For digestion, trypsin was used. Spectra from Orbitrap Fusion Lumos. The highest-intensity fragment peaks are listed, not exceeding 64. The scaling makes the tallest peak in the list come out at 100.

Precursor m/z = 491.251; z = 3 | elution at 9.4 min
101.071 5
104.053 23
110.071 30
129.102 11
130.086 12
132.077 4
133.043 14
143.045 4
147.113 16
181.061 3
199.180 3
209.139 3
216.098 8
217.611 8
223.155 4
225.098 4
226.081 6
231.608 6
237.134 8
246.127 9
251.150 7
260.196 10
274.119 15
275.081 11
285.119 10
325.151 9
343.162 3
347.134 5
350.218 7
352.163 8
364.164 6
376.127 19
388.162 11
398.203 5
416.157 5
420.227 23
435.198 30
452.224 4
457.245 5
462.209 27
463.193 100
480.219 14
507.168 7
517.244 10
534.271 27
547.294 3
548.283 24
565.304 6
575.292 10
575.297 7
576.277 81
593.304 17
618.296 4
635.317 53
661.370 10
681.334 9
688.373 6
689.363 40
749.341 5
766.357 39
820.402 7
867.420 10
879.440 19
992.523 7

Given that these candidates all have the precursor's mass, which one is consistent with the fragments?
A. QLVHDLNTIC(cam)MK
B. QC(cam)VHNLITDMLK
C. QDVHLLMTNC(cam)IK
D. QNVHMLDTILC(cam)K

C = QDVHLLMTNC(cam)IK. Matched fragment ions of the b and y series: 4 for A, 3 for B, 11 for C and 2 for D.

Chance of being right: 0.99
Peak identities: 101.071 a1, 104.053 imm. M, 110.071 imm. H, 129.102 y1-H2O, 130.086 y1-NH3, 133.043 imm. C(cam), 147.113 y1, 209.139 internal VH-CO, 216.098 a2, 223.155 internal HL-CO, 226.081 b2-H2O, 231.608 b4-H2O^2, 237.134 internal VH, 246.127 internal C(cam)I-CO, 251.150 internal HL, 260.196 y2, 274.119 internal C(cam)I, 275.081 internal NC(cam), 325.151 b3-H2O, 343.162 b3, 350.218 internal VHL, 352.163 internal DVH, 376.127 internal TNC(cam), 388.162 internal NC(cam)I, 420.227 y3, 452.224 a4, 462.209 b4-H2O, 463.193 b4-NH3, 480.219 b4, 507.168 internal MTNC(cam), 517.244 y4-NH3, 534.271 y4, 575.292 b5-H2O, 576.277 b5-NH3, 593.304 b5, 618.296 y5-NH3, 635.317 y5, 688.373 b6-H2O, 689.363 b6-NH3, 766.357 y6, 820.402 b7-NH3, 879.440 y7, 992.523 y8